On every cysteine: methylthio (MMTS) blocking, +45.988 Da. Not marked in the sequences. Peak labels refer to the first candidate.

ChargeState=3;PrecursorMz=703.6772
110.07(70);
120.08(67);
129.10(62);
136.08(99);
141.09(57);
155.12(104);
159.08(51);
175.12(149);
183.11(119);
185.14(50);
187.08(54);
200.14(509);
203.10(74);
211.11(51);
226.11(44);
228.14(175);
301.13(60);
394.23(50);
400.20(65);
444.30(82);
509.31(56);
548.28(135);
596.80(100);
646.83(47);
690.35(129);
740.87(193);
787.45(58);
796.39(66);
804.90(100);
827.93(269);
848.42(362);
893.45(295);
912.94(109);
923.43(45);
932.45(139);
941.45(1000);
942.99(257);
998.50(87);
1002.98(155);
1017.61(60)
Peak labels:
* 136.08 = immonium Y
* 175.12 = y1
* 200.14 = a2
* 211.11 = b2-NH3
* 228.14 = b2
* 394.23 = y6²⁺
* 444.30 = y3
* 646.83 = y10²⁺
* 690.35 = y11²⁺
* 740.87 = y12²⁺
* 787.45 = y6
* 796.39 = y13-NH3²⁺
* 804.90 = y13²⁺
* 848.42 = y14²⁺
* 912.94 = y15²⁺
* 932.45 = y16-H2O²⁺
* 941.45 = y16²⁺
* 998.50 = y8-H2O
Peptide: NLGESQTSLYNDVEDLRR
Assignment confidence: 99%
Alternative assignments: none
Modified residues: none | Elemental formula: C87H141N27O34 | Bonds covered: 10 of 17 | Measured neutral mass: 2108.010 Da | Stretches of unproven order: N1-L2, L9-D12, V13-D15, L16-R17

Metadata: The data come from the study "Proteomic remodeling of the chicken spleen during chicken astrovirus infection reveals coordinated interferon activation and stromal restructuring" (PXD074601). The sample is from Gallus gallus. Sample conditions: strain: specific-pathogen-free White Leghorn; material: spleen; time: 4 days post-infection. Peptides were generated by digestion with trypsin. Spectra from Q Exactive.